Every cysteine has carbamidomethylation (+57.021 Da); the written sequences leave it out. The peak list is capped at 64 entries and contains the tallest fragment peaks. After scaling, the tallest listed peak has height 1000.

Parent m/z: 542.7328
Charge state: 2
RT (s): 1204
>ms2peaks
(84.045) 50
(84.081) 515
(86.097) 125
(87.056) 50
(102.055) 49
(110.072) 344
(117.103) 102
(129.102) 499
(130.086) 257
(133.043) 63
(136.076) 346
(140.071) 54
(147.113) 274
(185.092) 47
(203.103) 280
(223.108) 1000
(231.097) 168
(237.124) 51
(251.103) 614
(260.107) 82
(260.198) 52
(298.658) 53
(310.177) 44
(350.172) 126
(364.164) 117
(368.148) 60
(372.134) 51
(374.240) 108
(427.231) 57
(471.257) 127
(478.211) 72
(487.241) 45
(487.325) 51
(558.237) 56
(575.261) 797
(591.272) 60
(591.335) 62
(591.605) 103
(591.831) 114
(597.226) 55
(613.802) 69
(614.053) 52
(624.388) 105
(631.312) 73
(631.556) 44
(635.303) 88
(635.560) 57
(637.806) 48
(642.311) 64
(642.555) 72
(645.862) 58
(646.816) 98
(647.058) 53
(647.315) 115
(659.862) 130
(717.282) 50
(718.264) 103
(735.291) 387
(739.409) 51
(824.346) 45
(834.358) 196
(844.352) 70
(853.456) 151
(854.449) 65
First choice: SYVCPNCGK, probability 99%
PTMs: only the fixed ones
Chemical formula: C44H69N13O15S2
Precursor mass error: +3.0 ppm
Order not fixed by the main ion series: S1-Y2, C7-G8
Fragment ions:
223.11: a2
575.26: y5
251.10: b2
84.08: immonium K-NH3
129.10: y1-H2O
735.29: y6
136.08: immonium Y
147.11: y1
130.09: y1-NH3
834.36: y7
231.10: y4-NH3^2
350.17: b3
364.16: y3
718.26: y6-NH3
260.11: int VC
478.21: y4
133.04: immonium C(cam)
368.15: y6^2
558.24: y5-NH3
372.13: int CPN
87.06: immonium N

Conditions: Sample: Homo sapiens. His10-SUMO-2 conjugates purified in one step under denaturing conditions, digested, and analysed by label-free LC-MS/MS on a Q Exactive. Experimental condition: strain: U2OS; treatment: untreated; time: 0 h; extract: His10-SUMO-2 conjugate purification (denaturing). Digestion of the proteins employed trypsin. Tandem mass spectra were obtained by HCD.